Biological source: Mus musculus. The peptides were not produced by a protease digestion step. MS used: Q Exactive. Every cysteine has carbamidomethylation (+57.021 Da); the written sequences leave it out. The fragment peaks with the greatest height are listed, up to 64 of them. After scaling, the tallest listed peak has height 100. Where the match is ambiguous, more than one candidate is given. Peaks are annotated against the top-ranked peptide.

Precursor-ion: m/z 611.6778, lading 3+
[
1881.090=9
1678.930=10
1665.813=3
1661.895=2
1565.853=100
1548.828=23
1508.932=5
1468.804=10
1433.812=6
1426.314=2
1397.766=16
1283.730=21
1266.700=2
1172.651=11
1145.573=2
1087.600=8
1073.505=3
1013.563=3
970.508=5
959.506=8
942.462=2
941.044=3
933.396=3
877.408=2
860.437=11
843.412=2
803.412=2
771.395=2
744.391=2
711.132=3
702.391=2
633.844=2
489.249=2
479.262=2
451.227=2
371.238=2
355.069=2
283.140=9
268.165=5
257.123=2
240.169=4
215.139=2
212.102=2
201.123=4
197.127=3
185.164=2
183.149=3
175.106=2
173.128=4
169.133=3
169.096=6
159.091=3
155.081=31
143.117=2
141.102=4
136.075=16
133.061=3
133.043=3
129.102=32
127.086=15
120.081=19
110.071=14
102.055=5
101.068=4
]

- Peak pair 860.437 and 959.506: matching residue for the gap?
  The distance between the peaks is 99.069, which fits the residue mass of valine (V), 99.068.

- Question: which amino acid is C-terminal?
  It is asparagine (N).

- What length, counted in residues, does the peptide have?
  17 residues in total.

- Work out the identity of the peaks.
  133.06 y1 | 803.41 y6 | 860.44 y7 | 959.51 y8 | 1087.60 y9 | 1283.73 y11 | 1397.77 y12 | 1468.80 y13 | 1565.85 y14 | 1678.93 y15 | 155.08 b2 | 268.17 b3 | 843.41 y7-NH3 | 1266.70 y11-NH3 | 1548.83 y14-NH3 | 127.09 a2 | 240.17 a3 | 141.10 int(PA-CO) | 169.10 int(PA) | 169.13 int(PV-CO) | 197.13 int(PV) | 212.10 int(NP) | 283.14 int(PAN) | 479.26 int(PANPV) | 133.04 Imm-C(cam)

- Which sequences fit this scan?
  GPLPANPVKVGCQRLLN
Chance of being right: 99%

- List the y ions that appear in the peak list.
  y1, y6, y7, y8, y9, y11, y12, y13, y14 and y15.

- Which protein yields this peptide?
  Dipeptidyl peptidase 2 (Dpp7, Q9ET22), residues 292 to 308.

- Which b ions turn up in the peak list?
  b2 and b3.

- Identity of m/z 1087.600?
  That peak, m/z 1087.600, is y9: the last 9 residues (KVGCQRLLN), charge 1+.